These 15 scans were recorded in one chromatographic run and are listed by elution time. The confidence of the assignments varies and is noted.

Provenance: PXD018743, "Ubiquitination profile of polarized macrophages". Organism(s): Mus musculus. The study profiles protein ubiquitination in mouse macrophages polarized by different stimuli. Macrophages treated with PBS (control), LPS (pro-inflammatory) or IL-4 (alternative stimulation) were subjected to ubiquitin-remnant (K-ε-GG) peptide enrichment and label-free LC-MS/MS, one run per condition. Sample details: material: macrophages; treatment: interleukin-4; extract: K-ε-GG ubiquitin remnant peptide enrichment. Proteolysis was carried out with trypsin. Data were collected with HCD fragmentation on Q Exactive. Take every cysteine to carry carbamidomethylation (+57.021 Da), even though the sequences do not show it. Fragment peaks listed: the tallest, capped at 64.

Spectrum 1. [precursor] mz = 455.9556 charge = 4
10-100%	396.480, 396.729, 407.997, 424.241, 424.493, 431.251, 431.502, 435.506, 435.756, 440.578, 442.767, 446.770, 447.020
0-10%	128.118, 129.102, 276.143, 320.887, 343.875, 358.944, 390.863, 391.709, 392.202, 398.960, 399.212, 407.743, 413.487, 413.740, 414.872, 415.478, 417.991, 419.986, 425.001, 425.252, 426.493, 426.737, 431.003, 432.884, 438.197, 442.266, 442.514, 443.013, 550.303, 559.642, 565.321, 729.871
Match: none found

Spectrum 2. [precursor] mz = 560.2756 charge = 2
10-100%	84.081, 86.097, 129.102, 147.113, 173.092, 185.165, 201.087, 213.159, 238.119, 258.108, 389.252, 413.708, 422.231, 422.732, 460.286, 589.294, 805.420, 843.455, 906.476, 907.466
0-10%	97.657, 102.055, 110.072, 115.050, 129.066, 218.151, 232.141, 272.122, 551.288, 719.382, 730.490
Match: AEAEQMAK(gg)K
Posterior probability: 0.95
Chemical formula: C45H78N14O17S; Intensity explained: 30%; Protein's organism: Mus musculus
Assigned peaks: y1 (147.11), y2 (389.25), y3 (460.29), y5 (719.38), b2 (201.09), b3 (272.12), y1-18 (129.10), a2 (173.09), imm. K-17 (84.08), imm. E (102.06)

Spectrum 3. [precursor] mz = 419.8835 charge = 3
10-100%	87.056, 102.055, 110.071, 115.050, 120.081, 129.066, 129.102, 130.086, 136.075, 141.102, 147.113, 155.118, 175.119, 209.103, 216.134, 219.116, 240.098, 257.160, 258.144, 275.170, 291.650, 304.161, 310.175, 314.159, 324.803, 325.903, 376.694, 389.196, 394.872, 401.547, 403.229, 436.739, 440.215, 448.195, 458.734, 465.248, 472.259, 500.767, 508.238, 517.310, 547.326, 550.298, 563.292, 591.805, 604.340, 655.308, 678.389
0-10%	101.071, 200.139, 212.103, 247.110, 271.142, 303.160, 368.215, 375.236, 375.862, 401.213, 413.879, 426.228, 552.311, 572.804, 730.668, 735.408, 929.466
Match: EQAHK(gg)FVER
Posterior probability: 0.95
Chemical formula: C54H84N18O17; Intensity explained: 30%; Protein's organism: Mus musculus
Assigned peaks: y1 (175.12), y2 (304.16), y3 (403.23), y4 (550.30), y6^2+ (465.25), y7^2+ (500.77), b2-18 (240.10), b4-18 (448.20), a1 (102.06), parent-18^3+ (413.88), imm. Q (101.07), imm. H (110.07), imm. F (120.08)

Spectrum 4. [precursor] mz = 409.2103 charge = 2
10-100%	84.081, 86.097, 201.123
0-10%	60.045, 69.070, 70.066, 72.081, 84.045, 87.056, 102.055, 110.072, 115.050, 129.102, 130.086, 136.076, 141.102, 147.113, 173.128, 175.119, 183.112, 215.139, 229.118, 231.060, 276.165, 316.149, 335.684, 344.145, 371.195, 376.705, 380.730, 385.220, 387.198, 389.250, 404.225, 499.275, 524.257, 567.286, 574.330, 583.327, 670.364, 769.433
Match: unassigned

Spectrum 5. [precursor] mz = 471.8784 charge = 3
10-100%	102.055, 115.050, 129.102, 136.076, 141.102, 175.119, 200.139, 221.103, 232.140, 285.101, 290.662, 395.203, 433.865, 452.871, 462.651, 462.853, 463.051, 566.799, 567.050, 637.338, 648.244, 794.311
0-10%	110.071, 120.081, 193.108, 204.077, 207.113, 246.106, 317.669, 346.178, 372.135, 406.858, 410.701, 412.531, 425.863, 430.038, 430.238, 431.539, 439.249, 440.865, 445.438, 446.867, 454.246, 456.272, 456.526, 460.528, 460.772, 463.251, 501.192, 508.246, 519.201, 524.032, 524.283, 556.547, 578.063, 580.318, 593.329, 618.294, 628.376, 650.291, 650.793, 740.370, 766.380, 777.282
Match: no reliable match

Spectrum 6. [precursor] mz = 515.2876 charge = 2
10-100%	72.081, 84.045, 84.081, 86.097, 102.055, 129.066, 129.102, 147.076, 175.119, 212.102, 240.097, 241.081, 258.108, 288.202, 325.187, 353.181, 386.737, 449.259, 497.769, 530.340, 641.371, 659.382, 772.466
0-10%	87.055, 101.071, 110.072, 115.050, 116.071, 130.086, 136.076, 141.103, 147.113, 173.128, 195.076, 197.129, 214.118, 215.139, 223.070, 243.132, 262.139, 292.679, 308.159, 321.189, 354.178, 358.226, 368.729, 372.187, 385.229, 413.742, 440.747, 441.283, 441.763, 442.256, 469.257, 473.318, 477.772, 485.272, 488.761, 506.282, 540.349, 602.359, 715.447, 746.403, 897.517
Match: EQIEK(gg)LR
Posterior probability: 0.85
Runners-up: none of these (confidence 0.15)
Chemical formula: C43H76N14O15; Intensity explained: 66%; Protein's organism: Mus musculus
Assigned peaks: y1 (175.12), y2 (288.20), y3 (530.34), y4 (659.38), y5 (772.47), y5^2+ (386.74), b2 (258.11), y4-18 (641.37), y4-18^2+ (321.19), y6-18^2+ (441.76), y6-17^2+ (442.26), b2-18 (240.10), b2-17 (241.08), b3-18 (353.18), a1 (102.06), parent-18^2+ (506.28), int IE-28 (215.14), int IE (243.13), int EK(gg)-18 (354.18), int EK(gg) (372.19), int IEK(gg) (485.27), imm. E-18 (84.05), imm. L/I (86.10), imm. Q (101.07)

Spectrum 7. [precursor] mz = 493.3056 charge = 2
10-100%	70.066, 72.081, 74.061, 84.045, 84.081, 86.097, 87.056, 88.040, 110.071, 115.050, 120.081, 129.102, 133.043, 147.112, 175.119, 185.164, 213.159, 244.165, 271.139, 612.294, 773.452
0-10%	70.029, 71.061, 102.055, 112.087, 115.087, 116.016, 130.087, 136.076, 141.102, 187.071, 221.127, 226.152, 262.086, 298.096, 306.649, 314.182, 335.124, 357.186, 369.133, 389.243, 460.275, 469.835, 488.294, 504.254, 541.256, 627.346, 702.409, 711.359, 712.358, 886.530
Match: VIAK(gg)ALEK
Posterior probability: 0.95
Chemical formula: C44H80N12O13; Intensity explained: 57%; Protein's organism: Mus musculus
Assigned peaks: y1 (147.11), y3 (389.24), y4 (460.28), y5 (702.41), y6 (773.45), y7 (886.53), b2 (213.16), y1-18 (129.10), y1-17 (130.09), a2 (185.16), int AK(gg) (314.18), imm. V (72.08), imm. E-18 (84.05), imm. K-17 (84.08), imm. L/I (86.10), imm. E (102.06)

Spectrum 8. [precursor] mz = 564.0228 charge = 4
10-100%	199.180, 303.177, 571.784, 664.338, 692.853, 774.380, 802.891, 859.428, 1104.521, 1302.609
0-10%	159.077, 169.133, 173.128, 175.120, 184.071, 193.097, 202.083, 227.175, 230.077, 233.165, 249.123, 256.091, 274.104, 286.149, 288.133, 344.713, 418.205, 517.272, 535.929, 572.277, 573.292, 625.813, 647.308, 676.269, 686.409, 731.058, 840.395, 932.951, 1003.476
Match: none found

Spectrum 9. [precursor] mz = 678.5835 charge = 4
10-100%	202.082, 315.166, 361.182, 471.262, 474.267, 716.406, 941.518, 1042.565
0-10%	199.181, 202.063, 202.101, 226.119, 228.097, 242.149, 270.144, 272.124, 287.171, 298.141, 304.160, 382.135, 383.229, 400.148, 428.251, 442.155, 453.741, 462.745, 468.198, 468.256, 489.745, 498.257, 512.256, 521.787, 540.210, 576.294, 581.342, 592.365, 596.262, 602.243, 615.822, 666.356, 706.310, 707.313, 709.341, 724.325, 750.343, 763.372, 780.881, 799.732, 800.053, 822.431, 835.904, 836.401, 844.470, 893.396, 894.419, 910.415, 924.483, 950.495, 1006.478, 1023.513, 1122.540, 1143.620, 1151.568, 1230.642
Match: none found

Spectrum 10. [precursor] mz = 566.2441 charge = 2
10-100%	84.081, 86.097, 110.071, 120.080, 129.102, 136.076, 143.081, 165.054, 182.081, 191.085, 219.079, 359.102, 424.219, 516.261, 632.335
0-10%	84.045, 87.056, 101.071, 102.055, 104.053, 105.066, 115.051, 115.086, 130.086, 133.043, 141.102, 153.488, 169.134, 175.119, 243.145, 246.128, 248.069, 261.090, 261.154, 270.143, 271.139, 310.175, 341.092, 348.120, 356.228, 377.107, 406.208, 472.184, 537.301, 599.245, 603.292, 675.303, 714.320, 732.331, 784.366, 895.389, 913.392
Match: unknown

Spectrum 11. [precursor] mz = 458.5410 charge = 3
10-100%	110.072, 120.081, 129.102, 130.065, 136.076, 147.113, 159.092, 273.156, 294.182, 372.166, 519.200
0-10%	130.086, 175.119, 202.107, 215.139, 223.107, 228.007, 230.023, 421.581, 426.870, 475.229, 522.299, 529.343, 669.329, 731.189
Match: unidentified

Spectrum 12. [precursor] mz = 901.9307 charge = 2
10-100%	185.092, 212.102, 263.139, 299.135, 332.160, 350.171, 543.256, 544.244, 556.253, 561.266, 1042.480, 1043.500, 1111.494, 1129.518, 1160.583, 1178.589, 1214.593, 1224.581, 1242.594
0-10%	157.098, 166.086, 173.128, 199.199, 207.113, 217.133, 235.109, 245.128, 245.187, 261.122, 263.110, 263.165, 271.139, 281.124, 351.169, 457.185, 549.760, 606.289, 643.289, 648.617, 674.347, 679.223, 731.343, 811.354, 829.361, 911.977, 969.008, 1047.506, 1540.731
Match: not identified

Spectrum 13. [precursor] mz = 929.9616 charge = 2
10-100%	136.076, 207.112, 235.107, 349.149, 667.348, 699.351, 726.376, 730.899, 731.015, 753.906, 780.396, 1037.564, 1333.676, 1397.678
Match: SFNLPM(ox)LM(ox)LGGGGYTIR
Posterior probability: 0.80
Runners-up: none of these (confidence 0.20)
Assigned peaks: y8 (780.40), y13 (1397.68), y13^2+ (699.35), b2 (235.11), b3 (349.15), y13-64^2+ (667.35), a2 (207.11), imm. Y (136.08)

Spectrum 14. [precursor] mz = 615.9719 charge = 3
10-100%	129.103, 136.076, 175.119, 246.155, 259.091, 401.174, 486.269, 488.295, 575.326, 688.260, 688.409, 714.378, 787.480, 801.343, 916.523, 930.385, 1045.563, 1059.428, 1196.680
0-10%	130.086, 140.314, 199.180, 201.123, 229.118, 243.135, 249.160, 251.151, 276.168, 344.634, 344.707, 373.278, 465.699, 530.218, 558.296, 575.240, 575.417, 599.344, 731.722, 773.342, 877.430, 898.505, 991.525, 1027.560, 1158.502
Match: unknown

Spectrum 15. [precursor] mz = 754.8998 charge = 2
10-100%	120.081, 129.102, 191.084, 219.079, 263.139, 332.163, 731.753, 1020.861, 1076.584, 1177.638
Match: M(ox)ALTLLDYLFHR
Posterior probability: 0.85
Runners-up: none of these (confidence 0.15)
Chemical formula: C70H109N17O18S; Intensity explained: 51%; Protein's organism: Mus musculus
Assigned peaks: y8 (1076.58), y9 (1177.64), b2 (219.08), b3 (332.16), a2 (191.08), imm. F (120.08)